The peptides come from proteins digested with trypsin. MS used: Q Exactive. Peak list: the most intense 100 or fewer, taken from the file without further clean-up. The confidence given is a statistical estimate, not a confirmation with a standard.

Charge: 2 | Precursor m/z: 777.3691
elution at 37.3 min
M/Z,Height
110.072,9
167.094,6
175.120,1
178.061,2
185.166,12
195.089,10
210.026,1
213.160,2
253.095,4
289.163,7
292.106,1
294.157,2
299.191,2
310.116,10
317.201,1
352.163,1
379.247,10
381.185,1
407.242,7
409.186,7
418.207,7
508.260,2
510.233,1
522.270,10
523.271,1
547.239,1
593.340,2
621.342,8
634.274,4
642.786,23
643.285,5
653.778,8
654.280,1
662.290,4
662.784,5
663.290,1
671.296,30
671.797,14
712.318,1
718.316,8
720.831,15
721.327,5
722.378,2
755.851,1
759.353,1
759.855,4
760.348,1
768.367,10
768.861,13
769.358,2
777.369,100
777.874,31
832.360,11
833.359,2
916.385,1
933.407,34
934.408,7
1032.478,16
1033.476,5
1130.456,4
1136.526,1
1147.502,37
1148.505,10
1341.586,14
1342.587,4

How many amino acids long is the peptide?
The peptide is 15 residues long.

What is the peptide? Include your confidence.
IVGHDVTNGNEEGGR, 0.99

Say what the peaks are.
ion	m/z
y(1)	175.12
y(3)	289.16
y(4)	418.21
y(7)	718.32
y(8)	832.36
y(9)	933.41
y(10)	1032.48
y(11)	1147.50
y(12)++	642.79
y(13)	1341.59
y(13)++	671.30
y(14)++	720.83
b(2)	213.16
b(4)	407.24
b(5)	522.27
b(6)	621.34
y(9)-NH3	916.39
y(12)-NH3++	634.27
y(13)-H2O++	662.29
y(13)-NH3++	662.78
y(14)-NH3++	712.32
a(2)	185.17
a(4)	379.25
a(6)	593.34
p-H2O++	768.37
p-NH3++	768.86
p++	777.37
int GH-CO	167.09
int GH	195.09
int HD	253.10
int VGH	294.16
int GHD	310.12
int HDV	352.16
int VGHD	409.19
immonium H	110.07
b(5) isotope	523.27
y(12)++ isotope	643.29
y(13)-NH3++ isotope	663.29
y(13)++ isotope	671.80
y(14)++ isotope	721.33
p-NH3++ isotope	769.36
p++ isotope	777.87
y(8) isotope	833.36
y(9) isotope	934.41
y(10) isotope	1033.48
y(11) isotope	1148.51
y(13) isotope	1342.59

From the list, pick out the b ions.
b2, b4, b5 and b6.

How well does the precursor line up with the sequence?
+0.4 ppm, based on a calculated m/z of 777.3688.